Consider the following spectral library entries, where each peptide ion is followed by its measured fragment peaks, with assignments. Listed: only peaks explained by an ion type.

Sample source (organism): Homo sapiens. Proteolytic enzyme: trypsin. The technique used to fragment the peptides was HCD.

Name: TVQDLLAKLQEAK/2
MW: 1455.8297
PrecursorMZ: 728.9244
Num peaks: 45
129.10 23 y1-H2O
130.09 8 y1-NH3
147.11 22 y1
173.13 100 a2
200.14 8 y2-H2O
201.12 43 b2
218.15 38 y2
228.14 6 internal VQ
242.15 7 internal LQ
244.09 36 internal QD
258.11 5 internal QE
329.18 24 b3
347.19 13 y3
357.18 18 internal QDL
371.19 8 internal LQE
444.21 39 b4
457.24 6 y4-H2O
458.23 9 y4-NH3
470.26 7 internal QDLL
475.25 16 y4
507.32 10 y9^2
529.30 11 a5
539.28 15 b5-H2O
557.29 16 b5
564.84 5 y10^2
570.33 15 y5-H2O
588.34 34 y5
619.86 30 y11-H2O^2
620.36 63 b11^2
628.87 81 y11^2
652.37 10 b6-H2O
670.38 10 b6
678.40 13 y12^2
716.43 38 y6
719.92 6 precursor-H2O^2
723.41 6 b7-H2O
741.42 7 b7
787.47 82 y7
900.55 74 y8
982.59 8 b9
1013.64 30 y9
1110.65 11 b10
1128.67 55 y10
1239.70 34 b11
1256.73 38 y11
Confidence in the match: 99%

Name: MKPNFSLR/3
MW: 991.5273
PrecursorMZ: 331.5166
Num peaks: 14
120.08 27 immonium F
173.13 2 internal SL-CO
175.12 13 y1
201.12 2 internal SL
212.10 3 internal PN
253.14 100 y4-NH3^2
288.20 18 y2
367.20 2 y6^2
375.24 41 y3
422.74 3 y7-NH3^2
431.25 14 y7^2
522.31 8 y4
636.35 5 y5
733.40 15 y6
Confidence in the match: 99%

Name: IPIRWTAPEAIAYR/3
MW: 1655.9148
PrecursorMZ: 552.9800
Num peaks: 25
102.06 6 immonium E
136.08 22 immonium Y
157.13 22 internal AI-CO
159.09 22 immonium W
175.12 38 y1
185.13 14 internal AI
199.11 19 internal PE-CO
227.10 21 internal PE
298.14 17 internal APE
338.18 5 y2
401.22 7 y7-H2O^2
409.22 38 y3
410.22 61 y7^2
419.75 5 b7^2
522.30 27 y4
593.34 55 y5
722.39 27 y6
723.90 26 y12^2
725.41 30 internal PIRWTA
767.46 6 b6
772.42 91 y13^2
772.93 100 y13^2 M+1
810.51 18 a7
819.43 45 y7
838.49 40 b7
Confidence in the match: 99%